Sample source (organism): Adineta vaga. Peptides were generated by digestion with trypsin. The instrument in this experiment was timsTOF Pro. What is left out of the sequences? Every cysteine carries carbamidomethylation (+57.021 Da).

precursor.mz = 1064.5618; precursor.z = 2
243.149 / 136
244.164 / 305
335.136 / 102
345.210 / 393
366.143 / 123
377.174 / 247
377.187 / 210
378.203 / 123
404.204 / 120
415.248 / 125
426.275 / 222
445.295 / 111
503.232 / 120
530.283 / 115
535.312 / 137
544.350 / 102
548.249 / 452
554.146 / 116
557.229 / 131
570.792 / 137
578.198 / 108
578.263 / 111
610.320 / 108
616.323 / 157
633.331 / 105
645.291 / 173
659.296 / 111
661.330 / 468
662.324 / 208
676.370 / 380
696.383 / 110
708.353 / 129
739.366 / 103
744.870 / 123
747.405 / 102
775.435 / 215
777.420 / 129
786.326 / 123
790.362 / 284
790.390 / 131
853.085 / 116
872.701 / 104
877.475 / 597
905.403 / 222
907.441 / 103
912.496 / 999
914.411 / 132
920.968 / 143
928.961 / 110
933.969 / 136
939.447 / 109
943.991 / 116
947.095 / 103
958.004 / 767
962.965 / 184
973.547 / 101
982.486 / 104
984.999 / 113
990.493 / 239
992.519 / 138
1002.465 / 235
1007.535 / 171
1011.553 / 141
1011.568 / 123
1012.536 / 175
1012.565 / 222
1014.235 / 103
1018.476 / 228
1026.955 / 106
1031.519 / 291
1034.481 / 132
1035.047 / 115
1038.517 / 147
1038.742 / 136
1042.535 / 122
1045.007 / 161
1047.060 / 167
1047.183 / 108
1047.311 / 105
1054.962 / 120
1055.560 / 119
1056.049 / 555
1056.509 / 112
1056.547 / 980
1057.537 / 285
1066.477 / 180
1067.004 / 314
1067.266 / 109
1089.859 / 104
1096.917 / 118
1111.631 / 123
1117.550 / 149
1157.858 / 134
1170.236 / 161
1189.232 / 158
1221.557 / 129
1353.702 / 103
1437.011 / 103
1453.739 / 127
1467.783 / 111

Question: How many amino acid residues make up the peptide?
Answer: Number of residues: 19.

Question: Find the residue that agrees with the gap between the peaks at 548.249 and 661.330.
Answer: Between the peaks lies a gap of 113.081, matching leucine or isoleucine (L/I), for which the residue mass is 113.084.

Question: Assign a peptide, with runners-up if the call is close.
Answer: NVYGNIEDLVVHVTMVTPK
Confidence: near certain

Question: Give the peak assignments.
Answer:
* 244.164 = y2+
* 335.136 = int(YGN)
* 345.210 = y3+
* 377.187 = b3+
* 426.275 = y4-H2O+
* 548.249 = b5+
* 633.331 = a6+
* 661.330 = b6+
* 676.370 = y6+
* 775.435 = y7+
* 790.362 = b7+
* 905.403 = b8+
* 912.496 = y8+
* 933.969 = b17-H2O++
* 958.004 = y17++
* 982.486 = b18-H2O++
* 990.493 = a9+
* 1007.535 = y18++
* 1011.568 = y9+
* 1018.476 = b9+
* 1055.560 = precursor-H2O++
* 1056.049 = precursor-NH3++
* 1056.547 = precursor-NH3++ iso1
* 1117.550 = b10+
* 1353.702 = b12+
* 1467.783 = y13+